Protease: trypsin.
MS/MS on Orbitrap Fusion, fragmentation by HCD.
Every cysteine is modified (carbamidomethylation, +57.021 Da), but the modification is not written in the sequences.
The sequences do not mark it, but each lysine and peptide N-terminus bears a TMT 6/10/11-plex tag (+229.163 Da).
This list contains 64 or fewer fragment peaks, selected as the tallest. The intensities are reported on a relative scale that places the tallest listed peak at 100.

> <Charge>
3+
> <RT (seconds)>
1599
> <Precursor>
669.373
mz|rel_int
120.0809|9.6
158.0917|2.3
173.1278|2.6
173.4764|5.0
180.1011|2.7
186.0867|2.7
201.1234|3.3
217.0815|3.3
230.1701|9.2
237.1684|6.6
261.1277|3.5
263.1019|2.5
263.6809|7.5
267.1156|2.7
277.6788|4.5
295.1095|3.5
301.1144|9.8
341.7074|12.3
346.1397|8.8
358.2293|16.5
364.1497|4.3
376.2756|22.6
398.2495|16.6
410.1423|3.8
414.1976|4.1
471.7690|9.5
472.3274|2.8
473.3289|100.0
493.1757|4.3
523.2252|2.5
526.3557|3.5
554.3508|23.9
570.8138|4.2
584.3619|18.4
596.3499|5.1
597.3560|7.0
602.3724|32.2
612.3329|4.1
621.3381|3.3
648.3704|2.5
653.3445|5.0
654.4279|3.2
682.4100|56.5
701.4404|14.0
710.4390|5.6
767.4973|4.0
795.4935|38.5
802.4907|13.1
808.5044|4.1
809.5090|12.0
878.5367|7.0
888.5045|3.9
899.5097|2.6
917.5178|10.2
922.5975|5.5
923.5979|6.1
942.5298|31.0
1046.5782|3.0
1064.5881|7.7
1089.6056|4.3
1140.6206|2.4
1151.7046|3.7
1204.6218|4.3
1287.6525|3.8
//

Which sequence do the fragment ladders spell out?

The precursor, m/z 669.373 with charge state 3+, has neutral mass 2005.097 Da.

From a start of water plus a proton (19.018), the y ions read from the C-terminal end:
y1 376.2756: +357.2578 = K(+229.16)
y2 473.3289: +97.0533 = P
y3 602.3724: +129.0435 = E
y4 701.4404: +99.0680 = V
y5 802.4907: +101.0503 = T
y6 917.5178: +115.0271 = D
y7 1064.5881: +147.0703 = F
Remaining mass between the last y ion and MH+: 941.52 = a stretch of undetermined residues

Stepping through the b ions from the N-terminus, beginning from a proton (1.007):
b1 358.2293: +357.2220 = Q with the terminal +229.16
b3 554.3508: +196.1215 = a gap consistent with P + V
b4 682.4100: +128.0592 = Q
b5 795.4935: +113.0835 = L/I
b6 942.5298: +147.0363 = M(+15.99)
b7 1089.6056: +147.0758 = F
b8 1204.6218: +115.0162 = D

Together the steps give Q[196.1215 Da]QLM[+15.9949]FDTVEPK, with each open stretch written as its mass. L stands for leucine or isoleucine, which have the same mass.

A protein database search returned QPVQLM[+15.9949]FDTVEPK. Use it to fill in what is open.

Gap 196.1215 -> PV (196.121)
Peptide mass: 2005.096 Da (calculated).

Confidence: 0.99
Annotated peaks:
* 120.0809 = imm. F
* 173.1278 = internal-TV-CO
* 201.1234 = internal-TV
* 217.0815 = internal-DT
* 230.1701 = tag ion
* 237.1684 = y2++
* 261.1277 = internal-LM[+15.9949]
* 263.1019 = internal-FD
* 267.1156 = internal-M[+15.9949]F-CO
* 295.1095 = internal-M[+15.9949]F
* 346.1397 = internal-FDT-H2O
* 358.2293 = b1
* 364.1497 = internal-FDT
* 376.2756 = y1
* 473.3289 = y2
* 523.2252 = internal-LM[+15.9949]FD
* 526.3557 = a3
* 554.3508 = b3
* 584.3619 = y3-H2O
* 602.3724 = y3
* 682.4100 = b4
* 701.4404 = y4
* 767.4973 = a5
* 795.4935 = b5
* 802.4907 = y5
* 878.5367 = b6-CH4SO
* 899.5097 = y6-H2O
* 917.5178 = y6
* 942.5298 = b6
* 1046.5782 = y7-H2O
* 1064.5881 = y7
* 1089.6056 = b7
* 1140.6206 = b8-CH4SO
* 1204.6218 = b8
* 1287.6525 = b9-H2O